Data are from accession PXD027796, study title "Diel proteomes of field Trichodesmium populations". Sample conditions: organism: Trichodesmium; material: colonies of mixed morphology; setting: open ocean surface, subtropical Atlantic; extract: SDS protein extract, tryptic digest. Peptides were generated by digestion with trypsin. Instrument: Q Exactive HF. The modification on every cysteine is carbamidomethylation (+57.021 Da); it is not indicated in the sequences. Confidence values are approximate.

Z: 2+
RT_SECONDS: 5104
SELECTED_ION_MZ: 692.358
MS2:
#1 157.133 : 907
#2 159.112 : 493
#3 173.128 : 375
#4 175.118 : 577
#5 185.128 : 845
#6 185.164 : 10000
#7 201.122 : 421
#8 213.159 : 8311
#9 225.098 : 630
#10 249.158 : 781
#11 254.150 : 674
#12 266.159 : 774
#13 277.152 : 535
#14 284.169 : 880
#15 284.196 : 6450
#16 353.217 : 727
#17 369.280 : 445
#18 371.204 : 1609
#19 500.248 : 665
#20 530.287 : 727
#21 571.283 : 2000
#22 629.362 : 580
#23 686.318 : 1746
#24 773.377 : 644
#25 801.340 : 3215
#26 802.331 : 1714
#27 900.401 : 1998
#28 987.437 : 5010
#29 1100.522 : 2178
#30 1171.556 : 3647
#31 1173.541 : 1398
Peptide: VIALSVDDAESHK
Conf.: leaning, 80%
Alternatives: VLALSVDDAESHK (doubtful, 20%)
Neutral mass: 1382.701 Da
Annotated peaks (first sequence): 284.17 y2 | 371.20 y3 | 500.25 y4 | 571.28 y5 | 686.32 y6 | 801.34 y7 | 900.40 y8 | 987.44 y9 | 1100.52 y10 | 1171.56 y11 | 213.16 b2 | 284.20 b3 | 266.16 y2-H2O | 185.16 a2 | 157.13 IA-CO internal | 173.13 LS-CO internal | 185.13 IA internal | 201.12 LS internal | 225.10 SH internal